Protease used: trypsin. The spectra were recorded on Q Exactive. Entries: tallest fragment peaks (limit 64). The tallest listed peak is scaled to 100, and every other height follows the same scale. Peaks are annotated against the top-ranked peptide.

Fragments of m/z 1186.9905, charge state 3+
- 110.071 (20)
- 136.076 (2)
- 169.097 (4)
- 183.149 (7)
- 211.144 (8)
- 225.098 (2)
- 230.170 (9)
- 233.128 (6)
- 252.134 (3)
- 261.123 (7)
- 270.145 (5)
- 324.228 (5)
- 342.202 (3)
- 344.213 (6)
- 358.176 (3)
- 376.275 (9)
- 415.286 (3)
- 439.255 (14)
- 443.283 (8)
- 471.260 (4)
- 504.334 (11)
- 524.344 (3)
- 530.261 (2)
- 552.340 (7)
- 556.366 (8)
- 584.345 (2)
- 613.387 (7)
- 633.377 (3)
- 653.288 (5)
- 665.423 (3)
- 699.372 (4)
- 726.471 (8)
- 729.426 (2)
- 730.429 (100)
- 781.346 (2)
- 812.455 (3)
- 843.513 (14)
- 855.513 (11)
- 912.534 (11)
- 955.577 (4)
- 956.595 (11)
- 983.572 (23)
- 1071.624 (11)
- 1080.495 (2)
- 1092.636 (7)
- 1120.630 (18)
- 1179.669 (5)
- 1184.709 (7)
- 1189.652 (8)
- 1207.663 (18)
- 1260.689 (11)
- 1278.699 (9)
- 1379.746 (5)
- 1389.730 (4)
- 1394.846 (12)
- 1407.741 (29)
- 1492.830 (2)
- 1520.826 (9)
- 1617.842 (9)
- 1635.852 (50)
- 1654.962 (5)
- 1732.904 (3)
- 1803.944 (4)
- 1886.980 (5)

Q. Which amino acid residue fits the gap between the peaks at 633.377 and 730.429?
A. Spacing 97.052 -> proline (P), residue mass 97.053.

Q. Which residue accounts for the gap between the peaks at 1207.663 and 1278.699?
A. Taking the difference yields 71.036, in agreement with alanine (A), residue mass 71.037.

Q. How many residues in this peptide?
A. 29 residues in total.

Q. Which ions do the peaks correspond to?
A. {"110.071": "immonium H", "136.076": "immonium Y", "169.097": "int(PA)", "183.149": "int(PI-CO)", "211.144": "int(PI)", "225.098": "int(HS)", "230.170": "intact tag", "233.128": "int(PY-CO)", "252.134": "int(PAT-H2O)", "261.123": "int(PY)", "270.145": "int(PAT)", "324.228": "int(PII)", "342.202": "int(IID)", "344.213": "b1", "358.176": "int(PYP)", "376.275": "y1", "415.286": "a2", "439.255": "int(PIID)", "443.283": "b2", "471.260": "int(PYPI)", "504.334": "y2", "530.261": "int(PATPY)", "552.340": "int(PIIDL)", "556.366": "b3", "584.345": "y8-NH3 2+", "613.387": "b4", "633.377": "y3", "665.423": "int(PIIDLL)", "699.372": "int(PYPIID)", "726.471": "b5", "730.429": "y4", "843.513": "y5", "855.513": "b6", "912.534": "b7", "955.577": "a8", "956.595": "y6", "983.572": "b8", "1071.624": "y7", "1092.636": "a9", "1120.630": "b9", "1179.669": "a10", "1184.709": "y8", "1189.652": "b10-H2O", "1207.663": "b10", "1260.689": "b11-H2O", "1278.699": "b11", "1379.746": "a12", "1389.730": "b12-H2O", "1394.846": "y10", "1407.741": "b12", "1492.830": "a13", "1520.826": "b13", "1617.842": "b14-H2O", "1635.852": "b14", "1654.962": "y12", "1732.904": "b15", "1803.944": "b16", "1886.980": "b17-H2O"}

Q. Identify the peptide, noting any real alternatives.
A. [+229.1629]-NVLGLEGAHSAELDPATPYPIIDLLPEQK[+229.1629] - 0.99

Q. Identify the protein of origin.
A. CTP synthase (pyrG, P65923), residues 395 to 423.